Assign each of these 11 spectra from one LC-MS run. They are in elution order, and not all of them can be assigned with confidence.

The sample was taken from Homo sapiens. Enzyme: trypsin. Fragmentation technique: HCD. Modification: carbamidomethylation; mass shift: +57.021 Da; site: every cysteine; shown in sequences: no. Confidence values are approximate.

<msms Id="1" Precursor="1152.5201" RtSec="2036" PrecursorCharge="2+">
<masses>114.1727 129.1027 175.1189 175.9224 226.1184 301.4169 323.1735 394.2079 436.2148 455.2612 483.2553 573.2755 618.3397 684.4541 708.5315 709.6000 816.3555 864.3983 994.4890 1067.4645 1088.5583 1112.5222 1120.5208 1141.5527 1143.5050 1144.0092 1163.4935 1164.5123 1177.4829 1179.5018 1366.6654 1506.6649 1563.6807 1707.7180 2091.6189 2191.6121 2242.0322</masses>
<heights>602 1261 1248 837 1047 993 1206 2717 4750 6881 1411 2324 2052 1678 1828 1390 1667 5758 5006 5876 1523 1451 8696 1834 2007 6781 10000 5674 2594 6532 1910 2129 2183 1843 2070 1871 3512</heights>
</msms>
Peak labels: 175.1189 -> y1 +R; 436.2148 -> y4 +SSS; 573.2755 -> y5 +H; 864.3983 -> y7 +YQ; 1163.4935 -> y10 +PSD; 1506.6649 -> y13 +PVM(ox); 1563.6807 -> y14 +G; 1707.7180 -> y16 +SG; 1067.4645 -> y21^2; 483.2553 -> b6; 994.4890 -> b12; 394.2079 -> b5-H2O; 455.2612 -> a6; 1120.5208 -> p-CH4SO^2; 1143.5050 -> p-H2O^2; 1144.0092 -> p-NH3^2
Candidate: LGPSGANSGGPVM(ox)PSDYQHSSSR - confident
Theoretical neutral mass: 2303.0237 Da; Precursor error: +0.9 ppm; Intensity explained: 62%; Protein: Cyclin-dependent kinase 19 (CDK19, Q9BWU1); Order not fixed by the main ion series: L1-G2, P3-A6, S8-G9, P11-V12, P14-D16, Y17-Q18

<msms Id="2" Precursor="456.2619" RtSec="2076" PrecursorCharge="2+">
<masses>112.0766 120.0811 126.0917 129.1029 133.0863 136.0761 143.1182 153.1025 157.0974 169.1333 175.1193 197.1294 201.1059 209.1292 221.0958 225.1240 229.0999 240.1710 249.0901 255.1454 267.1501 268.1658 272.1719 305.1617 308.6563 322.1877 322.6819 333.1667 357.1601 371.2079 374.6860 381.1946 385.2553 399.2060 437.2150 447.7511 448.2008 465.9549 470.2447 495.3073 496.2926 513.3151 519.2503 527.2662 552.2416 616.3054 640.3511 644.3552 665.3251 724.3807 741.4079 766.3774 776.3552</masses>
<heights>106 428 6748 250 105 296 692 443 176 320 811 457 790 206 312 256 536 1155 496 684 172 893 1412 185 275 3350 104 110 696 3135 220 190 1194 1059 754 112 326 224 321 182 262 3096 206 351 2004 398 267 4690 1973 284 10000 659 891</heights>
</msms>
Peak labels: 175.1193 -> y1 +R; 272.1719 -> y2 +P; 385.2553 -> y3 +L; 513.3151 -> y4 +Q; 644.3552 -> y5 +M; 322.6819 -> y5^2; 741.4079 -> y6 +P; 371.2079 -> y6^2; 268.1658 -> b2 +(ac)-KP; 399.2060 -> b3 +M; 527.2662 -> b4 +Q; 640.3511 -> b5 +L; 255.1454 -> y2-NH3; 495.3073 -> y4-H2O; 496.2926 -> y4-NH3; 724.3807 -> y6-NH3; 381.1946 -> b3-H2O; 143.1182 -> a1; 240.1710 -> a2; 447.7511 -> p-NH3^2; 201.1059 -> int(PM-CO); 229.0999 -> int(PM); 357.1601 -> int(PMQ); 470.2447 -> int(PMQL)
Candidate: (ac)-KPMQLPR - confident
Theoretical neutral mass: 910.5059 Da; Precursor error: +3.7 ppm; Intensity explained: 60%; Protein: Cyclin-dependent kinase 19 (CDK19, Q9BWU1); Order not fixed by the main ion series: none

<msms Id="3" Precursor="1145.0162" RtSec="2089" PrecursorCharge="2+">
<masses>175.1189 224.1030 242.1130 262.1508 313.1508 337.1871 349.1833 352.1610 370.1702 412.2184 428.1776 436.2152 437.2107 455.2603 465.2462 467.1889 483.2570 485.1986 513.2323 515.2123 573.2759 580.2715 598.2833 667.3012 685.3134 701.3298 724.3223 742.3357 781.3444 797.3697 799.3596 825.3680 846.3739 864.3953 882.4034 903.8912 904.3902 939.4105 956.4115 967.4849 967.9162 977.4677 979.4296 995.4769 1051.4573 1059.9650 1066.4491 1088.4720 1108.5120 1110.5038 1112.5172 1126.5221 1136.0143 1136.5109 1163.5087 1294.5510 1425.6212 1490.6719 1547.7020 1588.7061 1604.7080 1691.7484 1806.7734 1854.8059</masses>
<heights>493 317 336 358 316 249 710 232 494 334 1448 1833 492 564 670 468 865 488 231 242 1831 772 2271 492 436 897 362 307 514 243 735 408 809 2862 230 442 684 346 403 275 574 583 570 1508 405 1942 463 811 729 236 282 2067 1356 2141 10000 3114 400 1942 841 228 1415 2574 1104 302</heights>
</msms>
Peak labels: 175.1189 -> y1 +R; 262.1508 -> y2 +S; 349.1833 -> y3 +S; 436.2152 -> y4 +S; 573.2759 -> y5 +H; 701.3298 -> y6 +Q; 864.3953 -> y7 +Y; 979.4296 -> y8 +D; 1066.4491 -> y9 +S; 1163.5087 -> y10 +P; 1294.5510 -> y11 +M; 1490.6719 -> y13 +PV; 1547.7020 -> y14 +G; 1604.7080 -> y15 +G; 1691.7484 -> y16 +S; 846.3739 -> y16^2; 1806.7734 -> y17 +N(deam); 903.8912 -> y17^2; 939.4105 -> y18^2 +A; 967.9162 -> y19^2 +G; 1059.9650 -> y21^2 +PS; 1088.4720 -> y22^2 +G; 412.2184 -> b5; 483.2570 -> b6 +A; 598.2833 -> b7 +N(deam); 685.3134 -> b8 +S; 742.3357 -> b9 +G; 799.3596 -> b10 +G; 995.4769 -> b12 +PV; 1126.5221 -> b13 +M; 1425.6212 -> b16 +PSD; 1588.7061 -> b17 +Y; 1051.4573 -> y21-NH3^2; 337.1871 -> b4-H2O; 465.2462 -> b6-H2O; 580.2715 -> b7-H2O; 667.3012 -> b8-H2O; 724.3223 -> b9-H2O; 781.3444 -> b10-H2O; 977.4677 -> b12-H2O; 1108.5120 -> b13-H2O; 455.2603 -> a6; 967.4849 -> a12; 1136.0143 -> p-H2O^2; 1136.5109 -> p-NH3^2; 224.1030 -> int(GPS-H2O); 242.1130 -> int(GPS); 313.1508 -> int(PSGA); 428.1776 -> int(PSGAN(deam)); 515.2123 -> int(PSGAN(deam)S); 904.3902 -> y17^2+i
Candidate: LGPSGAN(deam)SGGPVMPSDYQHSSSR - confident
Theoretical neutral mass: 2288.0128 Da; Precursor error: +2.2 ppm; Intensity explained: 93%; Protein: Cyclin-dependent kinase 19 (CDK19, Q9BWU1); Order not fixed by the main ion series: P3-S4, P11-V12

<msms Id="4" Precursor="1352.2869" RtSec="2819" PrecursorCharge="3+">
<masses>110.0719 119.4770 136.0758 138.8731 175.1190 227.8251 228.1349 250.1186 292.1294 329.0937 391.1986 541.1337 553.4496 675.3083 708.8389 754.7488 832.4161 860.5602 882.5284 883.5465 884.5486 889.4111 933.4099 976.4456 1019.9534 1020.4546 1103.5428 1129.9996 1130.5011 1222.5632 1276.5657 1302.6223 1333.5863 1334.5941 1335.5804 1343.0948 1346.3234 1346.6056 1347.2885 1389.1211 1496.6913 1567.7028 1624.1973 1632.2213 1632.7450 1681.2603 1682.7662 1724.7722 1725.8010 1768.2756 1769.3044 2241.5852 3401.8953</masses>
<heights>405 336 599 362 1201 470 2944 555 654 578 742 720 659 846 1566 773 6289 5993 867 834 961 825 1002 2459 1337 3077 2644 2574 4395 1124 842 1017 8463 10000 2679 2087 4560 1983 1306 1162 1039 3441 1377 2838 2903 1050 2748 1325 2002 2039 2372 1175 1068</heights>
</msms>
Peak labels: 175.1190 -> y1 +R; 832.4161 -> y7; 889.4111 -> y15^2; 976.4456 -> y17^2 +SS; 1019.9534 -> y18^2 +S; 1129.9996 -> y20^2 +GY; 1567.7028 -> y29^2; 1681.2603 -> y31^2 +VQ; 1724.7722 -> y32^2 +S; 1768.2756 -> y33^2 +S; 228.1349 -> b2 +LN; 391.1986 -> b3 +Y; 1682.7662 -> b16; 708.8389 -> y12-H2O^2; 675.3083 -> b6-H2O; 110.0719 -> immonium H; 136.0758 -> immonium Y; 1020.4546 -> y18^2+i; 1130.5011 -> y20^2+i
Candidate: LNYQSSVQGSSQSQSTLGYSSSSQQSSQYHPSHQAHR at M+1 - probable
Theoretical neutral mass: 4052.8233 Da; Intensity explained: 37%; Protein: Cyclin-dependent kinase 19 (CDK19, Q9BWU1); Order not fixed by the main ion series: L1-N2, V7-Q8, G9-T16, G18-Y19, S23-H30, P31-H36

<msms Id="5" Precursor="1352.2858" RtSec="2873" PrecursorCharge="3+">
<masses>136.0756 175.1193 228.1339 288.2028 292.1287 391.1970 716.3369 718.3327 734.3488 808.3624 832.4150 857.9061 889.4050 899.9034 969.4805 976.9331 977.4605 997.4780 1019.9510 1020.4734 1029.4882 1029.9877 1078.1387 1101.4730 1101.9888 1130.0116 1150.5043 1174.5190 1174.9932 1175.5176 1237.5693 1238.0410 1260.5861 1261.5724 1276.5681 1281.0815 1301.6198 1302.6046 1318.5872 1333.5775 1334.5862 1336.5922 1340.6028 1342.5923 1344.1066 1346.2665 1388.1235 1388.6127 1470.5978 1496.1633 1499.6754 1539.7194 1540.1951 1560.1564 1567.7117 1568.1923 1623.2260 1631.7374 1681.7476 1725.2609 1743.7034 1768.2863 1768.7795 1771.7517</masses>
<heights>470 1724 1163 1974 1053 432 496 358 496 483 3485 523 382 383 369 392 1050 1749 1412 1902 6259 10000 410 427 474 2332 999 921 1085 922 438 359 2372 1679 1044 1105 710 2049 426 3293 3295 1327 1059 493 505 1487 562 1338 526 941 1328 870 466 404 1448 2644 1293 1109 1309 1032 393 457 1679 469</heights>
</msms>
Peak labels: 175.1193 -> y1 +R; 832.4150 -> y7; 969.4805 -> y8 +H; 1260.5861 -> y10 +QY; 889.4050 -> y15^2; 1019.9510 -> y18^2 +SSS; 1101.4730 -> y19^2 +Y; 1130.0116 -> y20^2 +G; 1388.1235 -> y25^2; 1567.7117 -> y29^2; 1631.7374 -> y30^2 +Q; 1768.2863 -> y33^2 +SSV; 228.1339 -> b2 +LN; 391.1970 -> b3 +Y; 977.4605 -> b9; 718.3327 -> y6-NH3; 1623.2260 -> y30-NH3^2; 1261.5724 -> b12-H2O; 1346.2665 -> p-NH3^3; 136.0756 -> immonium Y; 1768.7795 -> y33^2+i
Candidate: LNYQSSVQGSSQSQSTLGYSSSSQQSSQYHPSHQAHR at M+1 - unlikely / LNYQSSVQGSSQ(deam)SQSTLGYSSSSQQSSQYHPSHQAHR - unlikely / LNYQSSVQGSSQSQSTLGYSSSSQQSSQ(deam)YHPSHQAHR - unlikely / LNYQSSVQGSSQSQSTLGYSSSSQ(deam)QSSQYHPSHQAHR - unlikely

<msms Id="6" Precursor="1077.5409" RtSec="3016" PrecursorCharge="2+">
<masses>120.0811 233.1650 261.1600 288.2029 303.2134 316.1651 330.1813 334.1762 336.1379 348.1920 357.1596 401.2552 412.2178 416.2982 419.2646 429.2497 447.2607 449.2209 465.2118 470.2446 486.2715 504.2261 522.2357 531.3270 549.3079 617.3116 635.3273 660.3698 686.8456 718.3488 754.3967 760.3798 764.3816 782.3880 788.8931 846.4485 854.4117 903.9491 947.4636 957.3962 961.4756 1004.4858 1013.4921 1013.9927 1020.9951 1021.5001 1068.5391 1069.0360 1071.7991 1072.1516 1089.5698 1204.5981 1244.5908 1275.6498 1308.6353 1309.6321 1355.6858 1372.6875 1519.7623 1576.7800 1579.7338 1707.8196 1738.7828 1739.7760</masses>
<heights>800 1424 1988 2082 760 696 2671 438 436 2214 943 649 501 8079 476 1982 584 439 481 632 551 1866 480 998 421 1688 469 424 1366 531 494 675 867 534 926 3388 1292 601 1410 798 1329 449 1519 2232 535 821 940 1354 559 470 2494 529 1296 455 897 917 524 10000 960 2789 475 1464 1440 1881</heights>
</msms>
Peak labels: 303.2134 -> y2 +RK; 416.2982 -> y3 +I; 531.3270 -> y4 +D; 660.3698 -> y5 +E; 846.4485 -> y6 +W; 961.4756 -> y7 +D; 1089.5698 -> y8 +K; 1204.5981 -> y9 +D; 1372.6875 -> y11 +PA; 686.8456 -> y11^2; 1519.7623 -> y12 +F; 760.3798 -> y12^2; 1576.7800 -> y13 +G; 788.8931 -> y13^2; 1707.8196 -> y14 +M; 854.4117 -> y14^2; 903.9491 -> y15^2 +V; 947.4636 -> y16^2 +S; 1020.9951 -> y17^2 +F; 261.1600 -> b2 +IF; 348.1920 -> b3 +S; 447.2607 -> b4 +V; 635.3273 -> b6 +MG; 782.3880 -> b7 +F; 1308.6353 -> b12; 1738.7828 -> b15 +WED; 1004.4858 -> b17^2 +IR; 330.1813 -> b3-H2O; 429.2497 -> b4-H2O; 617.3116 -> b6-H2O; 764.3816 -> b7-H2O; 233.1650 -> a2; 419.2646 -> a4; 754.3967 -> a7; 1068.5391 -> p-H2O^2; 1069.0360 -> p-NH3^2; 316.1651 -> int(FPA); 334.1762 -> int(FSV); 336.1379 -> int(MGF); 412.2178 -> int(PADK); 120.0811 -> immonium F; 1021.5001 -> y17^2+i; 1309.6321 -> b12+i; 1739.7760 -> b15+i
Candidate: IFSVMGFPADKDWEDIRK - confident
Theoretical neutral mass: 2153.0616 Da; Precursor error: +2.6 ppm; Intensity explained: 79%; Protein: Cyclin-dependent kinase 19 (CDK19, Q9BWU1); Order not fixed by the main ion series: P8-A9

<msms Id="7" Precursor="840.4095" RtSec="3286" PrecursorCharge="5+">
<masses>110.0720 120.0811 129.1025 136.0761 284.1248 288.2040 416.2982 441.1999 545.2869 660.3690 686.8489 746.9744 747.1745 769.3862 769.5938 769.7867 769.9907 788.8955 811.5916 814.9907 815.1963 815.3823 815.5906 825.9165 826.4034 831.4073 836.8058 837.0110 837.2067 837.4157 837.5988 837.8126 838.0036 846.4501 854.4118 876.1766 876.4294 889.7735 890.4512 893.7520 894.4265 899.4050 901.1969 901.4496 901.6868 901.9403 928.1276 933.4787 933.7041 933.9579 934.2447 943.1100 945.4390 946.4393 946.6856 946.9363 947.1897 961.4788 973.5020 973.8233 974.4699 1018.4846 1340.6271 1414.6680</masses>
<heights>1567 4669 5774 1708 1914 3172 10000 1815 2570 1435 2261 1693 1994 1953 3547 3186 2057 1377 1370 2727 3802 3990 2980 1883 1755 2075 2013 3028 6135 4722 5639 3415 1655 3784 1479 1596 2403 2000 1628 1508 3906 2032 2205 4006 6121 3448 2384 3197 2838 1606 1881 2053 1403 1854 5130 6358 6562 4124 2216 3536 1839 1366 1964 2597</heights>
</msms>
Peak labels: 416.2982 -> y3 +IRK; 660.3690 -> y5 +ED; 846.4501 -> y6 +W; 961.4788 -> y7 +D; 545.2869 -> y8^2 +K; 686.8489 -> y11^2 +PAD; 788.8955 -> y13^2 +GF; 854.4118 -> y14^2 +M; 769.3862 -> y32^5; 899.4050 -> b8; 893.7520 -> b23^3; 129.1025 -> y1-H2O; 441.1999 -> b8-H2O^2; 836.8058 -> p-H2O^5; 837.0110 -> p-NH3^5; 284.1248 -> int(PAD); 110.0720 -> immonium H; 120.0811 -> immonium F; 769.5938 -> y32^5+i; 837.2067 -> p-NH3^5+i
Candidate: (pyro)-QEDIKTSNPFHHDQLDRIFSVMGFPADKDWEDIRK - probable
Theoretical neutral mass: 4197.0014 Da; Precursor error: +2.3 ppm; Intensity explained: 33%; Protein: Cyclin-dependent kinase 19 (CDK19, Q9BWU1); Order not fixed by the main ion series: Q1-D3, I4-N8, P9-V21, P25-D27, E31-D32, I33-K35

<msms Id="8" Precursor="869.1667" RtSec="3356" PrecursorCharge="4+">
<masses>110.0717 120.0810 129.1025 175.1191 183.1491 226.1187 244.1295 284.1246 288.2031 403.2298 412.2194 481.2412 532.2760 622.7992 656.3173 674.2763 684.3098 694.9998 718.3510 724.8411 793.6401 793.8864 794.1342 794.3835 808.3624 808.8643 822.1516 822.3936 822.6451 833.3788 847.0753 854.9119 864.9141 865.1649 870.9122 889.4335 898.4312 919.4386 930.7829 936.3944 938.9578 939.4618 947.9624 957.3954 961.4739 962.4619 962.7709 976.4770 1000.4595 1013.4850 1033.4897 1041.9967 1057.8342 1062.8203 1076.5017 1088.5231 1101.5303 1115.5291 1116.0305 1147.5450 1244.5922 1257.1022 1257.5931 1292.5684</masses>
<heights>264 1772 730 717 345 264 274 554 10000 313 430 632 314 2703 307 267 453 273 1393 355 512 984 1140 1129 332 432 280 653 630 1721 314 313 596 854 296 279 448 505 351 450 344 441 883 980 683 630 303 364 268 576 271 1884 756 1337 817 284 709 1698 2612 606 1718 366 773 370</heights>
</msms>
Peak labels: 175.1191 -> y1 +R; 288.2031 -> y2 +I; 403.2298 -> y3 +D; 532.2760 -> y4 +E; 718.3510 -> y5 +W; 833.3788 -> y6 +D; 961.4739 -> y7 +K; 481.2412 -> y7^2; 1076.5017 -> y8 +D; 1147.5450 -> y9 +A; 1244.5922 -> y10 +P; 622.7992 -> y10^2; 930.7829 -> y23^3; 976.4770 -> y24^3 +H; 1057.8342 -> y26^3 +PF; 684.3098 -> b6; 936.3944 -> b8 +HD; 1292.5684 -> b11 +QLD; 724.8411 -> b12^2 +R; 854.9119 -> b14^2 +IF; 898.4312 -> b15^2 +S; 947.9624 -> b16^2 +V; 1013.4850 -> b17^2 +M; 1041.9967 -> b18^2 +G; 694.9998 -> b18^3; 1115.5291 -> b19^2 +F; 919.4386 -> b24^3; 1062.8203 -> b27^3 +WED; 889.4335 -> b15-H2O^2; 938.9578 -> b16-H2O^2; 1033.4897 -> b18-NH3^2; 656.3173 -> a6; 864.9141 -> p-NH3^4; 244.1295 -> int(DK); 284.1246 -> int(PAD); 412.2194 -> int(PADK); 110.0717 -> immonium H; 120.0810 -> immonium F; 865.1649 -> p-NH3^4+i; 939.4618 -> b16-H2O^2+i; 1116.0305 -> b19^2+i
Candidate: TSNPFHHDQLDRIFSVMGFPADKDWEDIR - confident
Theoretical neutral mass: 3472.6259 Da; Precursor error: +3.4 ppm; Intensity explained: 77%; Protein: Cyclin-dependent kinase 19 (CDK19, Q9BWU1); Order not fixed by the main ion series: T1-N3, P4-F5, H7-D8, Q9-D11, I13-F14

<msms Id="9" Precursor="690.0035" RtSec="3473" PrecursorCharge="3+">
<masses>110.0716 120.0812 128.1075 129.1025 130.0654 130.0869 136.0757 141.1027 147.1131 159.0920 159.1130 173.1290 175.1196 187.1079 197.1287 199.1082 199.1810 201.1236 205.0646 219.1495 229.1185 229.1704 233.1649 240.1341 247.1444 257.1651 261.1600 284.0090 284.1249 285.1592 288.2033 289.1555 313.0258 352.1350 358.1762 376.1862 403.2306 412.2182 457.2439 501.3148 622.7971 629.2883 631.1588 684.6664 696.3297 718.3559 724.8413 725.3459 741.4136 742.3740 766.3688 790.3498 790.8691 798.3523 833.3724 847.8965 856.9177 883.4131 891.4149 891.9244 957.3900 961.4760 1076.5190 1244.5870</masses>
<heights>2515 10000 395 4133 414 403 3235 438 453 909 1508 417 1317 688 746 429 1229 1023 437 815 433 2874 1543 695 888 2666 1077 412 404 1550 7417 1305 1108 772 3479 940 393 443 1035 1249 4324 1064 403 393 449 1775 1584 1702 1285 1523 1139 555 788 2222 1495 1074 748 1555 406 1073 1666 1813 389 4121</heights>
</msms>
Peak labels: 175.1196 -> y1 +R; 288.2033 -> y2 +I; 403.2306 -> y3 +D; 718.3559 -> y5 +WE; 833.3724 -> y6 +D; 961.4760 -> y7 +K; 1076.5190 -> y8 +D; 1244.5870 -> y10 +PA; 622.7971 -> y10^2; 696.3297 -> y11^2 +F; 724.8413 -> y12^2 +G; 790.3498 -> y13^2 +M; 883.4131 -> y15^2 +SV; 285.1592 -> b2-H2O; 128.1075 -> a1; 159.1130 -> int(SV-CO); 187.1079 -> int(SV); 201.1236 -> int(DI-CO); 229.1185 -> int(DI); 284.1249 -> int(PAD); 412.2182 -> int(PADK); 120.0812 -> immonium F; 159.0920 -> immonium W; 725.3459 -> y12^2+i
Candidate: (ac)-IFSVMGFPADKDWEDIR - confident
Theoretical neutral mass: 2066.9772 Da; Precursor error: +5.6 ppm; Intensity explained: 48%; Protein: Cyclin-dependent kinase 19 (CDK19, Q9BWU1); Order not fixed by the main ion series: I1-F2, S3-V4, P8-A9, W13-E14

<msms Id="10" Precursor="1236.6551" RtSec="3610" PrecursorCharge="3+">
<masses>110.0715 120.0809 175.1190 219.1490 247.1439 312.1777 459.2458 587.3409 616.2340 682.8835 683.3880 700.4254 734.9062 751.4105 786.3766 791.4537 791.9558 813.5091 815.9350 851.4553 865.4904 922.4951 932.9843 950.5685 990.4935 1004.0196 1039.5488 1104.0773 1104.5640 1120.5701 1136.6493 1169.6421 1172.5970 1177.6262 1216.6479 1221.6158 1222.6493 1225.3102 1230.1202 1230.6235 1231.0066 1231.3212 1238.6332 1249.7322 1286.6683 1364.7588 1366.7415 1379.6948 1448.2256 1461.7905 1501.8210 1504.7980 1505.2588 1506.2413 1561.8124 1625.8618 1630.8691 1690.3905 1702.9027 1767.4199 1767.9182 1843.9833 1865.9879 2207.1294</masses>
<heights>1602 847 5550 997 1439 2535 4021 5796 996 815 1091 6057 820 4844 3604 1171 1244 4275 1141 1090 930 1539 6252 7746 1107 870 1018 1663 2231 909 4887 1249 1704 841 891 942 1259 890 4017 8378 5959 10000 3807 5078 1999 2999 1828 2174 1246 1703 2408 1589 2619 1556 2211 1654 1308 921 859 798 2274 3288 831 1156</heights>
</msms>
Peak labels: 175.1190 -> y1 +R; 312.1777 -> y2 +H; 459.2458 -> y3 +F; 587.3409 -> y4 +K; 700.4254 -> y5 +I; 813.5091 -> y6 +I; 950.5685 -> y7 +H; 1136.6493 -> y8 +W; 1249.7322 -> y9 +L; 1364.7588 -> y10 +D; 682.8835 -> y10^2; 1501.8210 -> y11 +H; 751.4105 -> y11^2; 1630.8691 -> y12 +E; 815.9350 -> y12^2; 851.4553 -> y13^2 +A; 932.9843 -> y14^2 +Y; 990.4935 -> y15^2 +D; 1120.5701 -> y17^2 +LF; 1461.7905 -> y22^2; 247.1439 -> b2 +VF; 786.3766 -> b7; 1169.6421 -> b10 +RKV; 734.9062 -> b12^2 +WL; 791.4537 -> b13^2 +L; 1843.9833 -> b15 +FD; 922.4951 -> b15^2; 1004.0196 -> b16^2 +Y; 1039.5488 -> b17^2 +A; 2207.1294 -> b18 +E; 1104.0773 -> b18^2; 1172.5970 -> b19^2 +H; 1230.1202 -> b20^2 +D; 1379.6948 -> b22^2 +LW; 1448.2256 -> b23^2 +H; 1767.4199 -> b28^2; 219.1490 -> a2; 110.0715 -> immonium H; 120.0809 -> immonium F; 683.3880 -> y10^2+i; 791.9558 -> b13^2+i; 1230.6235 -> b20^2+i; 1767.9182 -> b28^2+i
Candidate: VFLSHSDRKVWLLFDYAEHDLWHIIKFHR - confident
Theoretical neutral mass: 3706.9314 Da; Precursor error: +3.3 ppm; Intensity explained: 72%; Protein: Cyclin-dependent kinase 19 (CDK19, Q9BWU1); Order not fixed by the main ion series: V1-F2, L3-D7, R8-V10, W11-L12

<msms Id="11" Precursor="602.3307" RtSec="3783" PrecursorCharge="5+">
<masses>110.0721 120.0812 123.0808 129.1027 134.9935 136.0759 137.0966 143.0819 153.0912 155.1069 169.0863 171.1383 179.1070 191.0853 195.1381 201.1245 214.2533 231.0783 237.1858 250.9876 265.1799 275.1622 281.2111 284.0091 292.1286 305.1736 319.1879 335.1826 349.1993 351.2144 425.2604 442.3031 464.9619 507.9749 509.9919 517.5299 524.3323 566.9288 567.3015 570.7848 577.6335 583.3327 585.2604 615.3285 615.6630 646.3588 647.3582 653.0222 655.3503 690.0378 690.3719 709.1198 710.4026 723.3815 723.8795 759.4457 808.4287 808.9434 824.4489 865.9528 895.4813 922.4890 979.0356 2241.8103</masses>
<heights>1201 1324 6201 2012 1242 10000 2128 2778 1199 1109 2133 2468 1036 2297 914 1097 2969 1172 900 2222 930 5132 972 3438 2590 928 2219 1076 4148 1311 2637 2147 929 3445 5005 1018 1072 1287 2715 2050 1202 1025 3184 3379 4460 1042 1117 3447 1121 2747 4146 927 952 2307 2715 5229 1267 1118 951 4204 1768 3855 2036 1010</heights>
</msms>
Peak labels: 425.2604 -> y3 +LHR; 524.3323 -> y4 +V; 710.4026 -> y5 +W; 824.4489 -> y6 +N; 895.4813 -> y7 +A; 723.3815 -> y11^2; 808.4287 -> y13^2 +GI; 865.9528 -> y14^2 +D; 577.6335 -> y14^3; 615.3285 -> y15^3 +L; 979.0356 -> y16^2 +I; 653.0222 -> y16^3; 646.3588 -> b6; 759.4457 -> b7 +L; 922.4890 -> b8 +Y; 191.0853 -> a2; 442.3031 -> int(KSLL); 110.0721 -> immonium H; 136.0759 -> immonium Y; 615.6630 -> y15^3+i; 647.3582 -> b6+i; 723.8795 -> y11^2+i
Candidate: SMVKSLLYQILDGIHYLHANWVLHR at M+1 - probable
Theoretical neutral mass: 3005.6062 Da; Intensity explained: 40%; Protein: Cyclin-dependent kinase 19 (CDK19, Q9BWU1); Order not fixed by the main ion series: S1-L6, G13-I14, H15-H18, L23-R25